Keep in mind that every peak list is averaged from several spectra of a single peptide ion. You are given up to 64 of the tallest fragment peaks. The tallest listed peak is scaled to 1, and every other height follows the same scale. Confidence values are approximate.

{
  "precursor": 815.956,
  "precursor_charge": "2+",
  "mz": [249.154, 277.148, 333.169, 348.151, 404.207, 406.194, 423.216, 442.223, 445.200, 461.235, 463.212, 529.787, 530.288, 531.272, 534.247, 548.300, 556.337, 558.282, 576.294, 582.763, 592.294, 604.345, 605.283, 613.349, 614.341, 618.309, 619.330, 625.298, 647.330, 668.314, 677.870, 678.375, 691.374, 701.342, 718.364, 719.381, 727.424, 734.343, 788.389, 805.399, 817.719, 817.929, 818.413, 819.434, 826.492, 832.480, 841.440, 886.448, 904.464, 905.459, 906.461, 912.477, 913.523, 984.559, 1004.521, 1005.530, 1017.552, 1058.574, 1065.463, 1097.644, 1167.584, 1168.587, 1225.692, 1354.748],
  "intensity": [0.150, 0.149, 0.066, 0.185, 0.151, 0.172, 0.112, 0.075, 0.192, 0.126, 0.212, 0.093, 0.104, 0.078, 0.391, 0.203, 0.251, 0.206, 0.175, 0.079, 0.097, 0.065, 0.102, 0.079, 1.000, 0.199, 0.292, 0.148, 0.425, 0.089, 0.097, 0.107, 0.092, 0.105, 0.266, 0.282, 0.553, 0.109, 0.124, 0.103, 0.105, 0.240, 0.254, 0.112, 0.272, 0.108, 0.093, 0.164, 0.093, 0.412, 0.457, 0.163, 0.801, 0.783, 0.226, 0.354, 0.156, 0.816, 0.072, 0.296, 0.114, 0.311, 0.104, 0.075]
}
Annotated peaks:
333.169  y3
404.207  y4
614.341  y6
727.424  y7
826.492  y8
913.523  y9
984.559  y10
1097.644  y11
1225.692  y12
613.349  y12 2+
1354.748  y13
677.870  y13 2+
277.148  b2
406.194  b3
534.247  b4
647.330  b5
718.364  b6
805.399  b7
904.464  b8
1017.552  b9
604.345  y12-H2O 2+
701.342  b6-NH3
886.448  b8-H2O
249.154  a2
619.330  a5
442.223  internal EQLA
678.375  y13 2+ isotope
ID: YIEQLASVIPIAEGK [very high]
Modified residues: none; Calculated mass: 1629.8978 Da; Bonds covered: 10 of 14

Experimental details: Organism(s): Zea mays. The spectra were recorded with CID fragmentation.